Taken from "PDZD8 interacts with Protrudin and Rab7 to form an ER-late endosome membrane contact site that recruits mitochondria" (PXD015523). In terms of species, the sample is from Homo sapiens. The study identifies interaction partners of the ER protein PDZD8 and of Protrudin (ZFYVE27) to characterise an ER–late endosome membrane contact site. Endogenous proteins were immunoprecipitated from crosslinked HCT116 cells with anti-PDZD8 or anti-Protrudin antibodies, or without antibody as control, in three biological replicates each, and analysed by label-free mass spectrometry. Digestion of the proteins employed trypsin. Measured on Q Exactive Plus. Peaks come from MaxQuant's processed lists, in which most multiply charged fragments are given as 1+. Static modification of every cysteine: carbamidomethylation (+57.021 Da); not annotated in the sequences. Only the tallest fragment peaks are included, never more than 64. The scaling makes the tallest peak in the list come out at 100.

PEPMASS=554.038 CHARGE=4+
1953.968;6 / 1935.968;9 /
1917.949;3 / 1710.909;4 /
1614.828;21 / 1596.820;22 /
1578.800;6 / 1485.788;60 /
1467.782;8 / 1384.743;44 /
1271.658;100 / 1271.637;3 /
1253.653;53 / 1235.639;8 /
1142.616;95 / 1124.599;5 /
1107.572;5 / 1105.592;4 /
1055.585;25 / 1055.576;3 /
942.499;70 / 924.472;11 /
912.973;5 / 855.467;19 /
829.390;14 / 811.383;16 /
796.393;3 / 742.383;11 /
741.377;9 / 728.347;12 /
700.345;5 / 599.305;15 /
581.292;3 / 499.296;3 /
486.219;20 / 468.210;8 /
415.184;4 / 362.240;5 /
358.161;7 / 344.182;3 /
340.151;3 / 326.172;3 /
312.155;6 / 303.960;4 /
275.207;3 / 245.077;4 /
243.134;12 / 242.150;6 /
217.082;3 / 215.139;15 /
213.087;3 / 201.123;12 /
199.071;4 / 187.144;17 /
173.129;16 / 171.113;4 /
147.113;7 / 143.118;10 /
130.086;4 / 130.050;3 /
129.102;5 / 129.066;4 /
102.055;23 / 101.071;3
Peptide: AGIEDIETLESLSLDQHSKK
How sure: very high, 99%
Modified residues: none | Monoisotopic mass: 2212.1223 Da | Explained intensity: 92% | From protein: PDZ domain-containing protein 8 (PDZD8, Q8NEN9) | Position in protein: 1096-1115 | Organism: Homo sapiens | Precursor neutral mass: 2212.123 Da
Ions assigned: 101.071 is a_2, 102.055 is immonium E, 129.066 is b_2, 129.102 is y_1-H2O, 130.086 is y_1-NH3, 143.118 is internal-GI-CO, 147.113 is y_1, 171.113 is internal-GI, 173.129 is internal-SL-CO, 187.144 is internal-TL-CO, 199.071 is internal-ES-H2O, 201.123 is internal-SL, 215.139 is internal-TL, 217.082 is internal-ES, 242.150 is b_3, 243.134 is internal-IE, 245.077 is internal-ED, 275.207 is y_2, 326.172 is internal-IET-H2O, 340.151 is internal-IED-H2O, 344.182 is internal-IET, 358.161 is internal-IED, 362.240 is y_3, 415.184 is internal-GIED, 468.210 is b_5-H2O, 486.219 is b_5, 499.296 is y_4, 581.292 is b_6-H2O, 599.305 is b_6, 728.347 is b_7, 742.383 is y_6, 811.383 is b_8-H2O, 829.390 is b_8, 855.467 is y_7, 912.973 is y_16-H2O 2+, 924.472 is b_9-H2O, 942.499 is y_8, 1055.585 is y_9, 1124.599 is y_10-H2O, 1142.616 is y_10, 1253.653 is y_11-H2O, 1271.637 is b_12, 1271.658 is y_11, 1384.743 is y_12, 1467.782 is y_13-H2O, 1485.788 is y_13, 1596.820 is y_14-H2O, 1614.828 is y_14, 1953.968 is y_17-H2O